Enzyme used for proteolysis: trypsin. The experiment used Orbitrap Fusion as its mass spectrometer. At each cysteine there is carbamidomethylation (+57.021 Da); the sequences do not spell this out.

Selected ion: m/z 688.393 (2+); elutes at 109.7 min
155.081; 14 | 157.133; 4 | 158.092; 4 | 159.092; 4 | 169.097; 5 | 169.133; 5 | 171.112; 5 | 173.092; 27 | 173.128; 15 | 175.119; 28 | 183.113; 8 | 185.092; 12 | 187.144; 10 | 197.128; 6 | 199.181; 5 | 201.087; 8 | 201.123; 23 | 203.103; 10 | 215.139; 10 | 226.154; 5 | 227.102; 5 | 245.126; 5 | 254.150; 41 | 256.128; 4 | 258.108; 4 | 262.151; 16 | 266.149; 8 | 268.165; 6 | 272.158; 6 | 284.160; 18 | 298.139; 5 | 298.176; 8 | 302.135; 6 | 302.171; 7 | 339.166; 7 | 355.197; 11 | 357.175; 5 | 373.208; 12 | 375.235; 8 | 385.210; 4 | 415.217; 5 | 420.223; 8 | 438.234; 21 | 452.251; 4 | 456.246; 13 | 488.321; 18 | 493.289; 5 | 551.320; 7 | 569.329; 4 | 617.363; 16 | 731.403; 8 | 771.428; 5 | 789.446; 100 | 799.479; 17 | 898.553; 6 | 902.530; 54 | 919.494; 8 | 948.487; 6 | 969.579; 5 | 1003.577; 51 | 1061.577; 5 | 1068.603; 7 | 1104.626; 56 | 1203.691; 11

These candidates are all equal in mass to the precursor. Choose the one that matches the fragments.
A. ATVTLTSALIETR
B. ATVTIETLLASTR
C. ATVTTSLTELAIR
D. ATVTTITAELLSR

D
Series b and y, matched ions: 8 for A, 7 for B, 8 for C and 13 for D.

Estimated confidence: secure
Peak annotations: 789.446: y7+, 1104.626: y10+, 902.530: y8+, 1003.577: y9+, 254.150: b3-H2O+, 175.119: y1+, 173.092: b2+, 201.123: int. TV, 284.160: int. TVT-H2O, 488.321: y4+, 617.363: y5+, 262.151: y2+, 173.128: int. TV-CO, 155.081: b2-H2O+, 456.246: b5-H2O+, 185.092: int. TT-H2O, 373.208: b4+, 355.197: b4-H2O+, 1203.691: y11+, 187.144: int. TI-CO, 215.139: int. TI, 203.103: int. TT, 183.113: int. TV-H2O, 375.235: y3+, 201.087: int. AE, 302.171: int. TVT, 197.128: int. TI-H2O, 302.135: int. TAE, 272.158: b3+, 771.428: y7-H2O+, 245.126: y2-NH3+, 415.217: int. ITAE, 493.289: y9-H2O++, 158.092: y1-NH3+, 569.329: b6-H2O+